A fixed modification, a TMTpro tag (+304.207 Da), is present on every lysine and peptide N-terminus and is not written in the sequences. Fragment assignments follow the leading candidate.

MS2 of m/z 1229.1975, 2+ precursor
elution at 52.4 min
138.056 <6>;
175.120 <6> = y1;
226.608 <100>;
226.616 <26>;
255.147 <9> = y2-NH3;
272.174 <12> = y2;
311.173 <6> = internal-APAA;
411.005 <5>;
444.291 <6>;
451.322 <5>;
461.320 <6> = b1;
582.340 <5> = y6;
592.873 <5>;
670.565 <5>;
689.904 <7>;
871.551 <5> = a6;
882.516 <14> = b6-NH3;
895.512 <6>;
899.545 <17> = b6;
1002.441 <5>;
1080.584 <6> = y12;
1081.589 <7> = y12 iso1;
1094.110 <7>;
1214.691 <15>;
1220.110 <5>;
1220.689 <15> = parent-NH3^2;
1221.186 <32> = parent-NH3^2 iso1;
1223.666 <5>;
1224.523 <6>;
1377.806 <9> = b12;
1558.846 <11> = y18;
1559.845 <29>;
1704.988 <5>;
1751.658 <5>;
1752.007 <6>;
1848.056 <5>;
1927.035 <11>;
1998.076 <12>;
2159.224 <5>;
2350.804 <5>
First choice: RAPAAQPPAAAAPSAVGSPAAAPR [probable]
PTMs: only the fixed ones; Intensity explained: 35%; Backbone bonds with an ion: 6 of 23; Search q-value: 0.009; Precursor neutral mass: 2456.380 Da; Residues the ladder does not order: A2-Q6, P7-A12, P13-S18, P19-A22

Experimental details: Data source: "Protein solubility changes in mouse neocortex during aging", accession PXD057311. The biological material was derived from Mus musculus. Conditions of this sample: run type: fraction series; material: neocortex; fraction: basic pH fraction 54. For digestion, trypsin was used. MS instrument: Orbitrap Exploris 480 | fragmentation: HCD.